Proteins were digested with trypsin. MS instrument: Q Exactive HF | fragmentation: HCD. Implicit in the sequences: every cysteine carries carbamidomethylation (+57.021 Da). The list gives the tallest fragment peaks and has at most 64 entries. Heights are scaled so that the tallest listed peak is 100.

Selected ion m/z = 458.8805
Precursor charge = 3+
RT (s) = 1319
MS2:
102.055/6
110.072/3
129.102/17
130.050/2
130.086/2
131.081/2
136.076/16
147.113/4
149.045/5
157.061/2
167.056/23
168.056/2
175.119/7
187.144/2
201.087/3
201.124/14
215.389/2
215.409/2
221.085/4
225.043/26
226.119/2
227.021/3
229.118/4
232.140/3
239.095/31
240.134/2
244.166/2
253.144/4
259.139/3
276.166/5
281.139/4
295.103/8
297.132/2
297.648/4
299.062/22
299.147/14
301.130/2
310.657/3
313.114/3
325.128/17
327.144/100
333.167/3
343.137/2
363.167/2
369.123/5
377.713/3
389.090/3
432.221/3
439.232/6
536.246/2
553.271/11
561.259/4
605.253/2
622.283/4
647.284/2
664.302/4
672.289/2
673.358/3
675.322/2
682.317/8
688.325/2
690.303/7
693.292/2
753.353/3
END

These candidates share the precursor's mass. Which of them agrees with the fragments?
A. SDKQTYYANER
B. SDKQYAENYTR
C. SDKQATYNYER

Candidate B. Matched b and y ions per candidate: 2 for A, 7 for B and 2 for C.

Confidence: 0.99
Ion assignments: 102.055 is imm. E; 136.076 is imm. Y; 175.119 is y1; 259.139 is y2-17; 276.166 is y2; 439.232 is y3; 536.246 is y4-17; 553.271 is y4; 605.253 is b5-17; 622.283 is b5; 664.302 is y5-18; 682.317 is y5; 753.353 is y6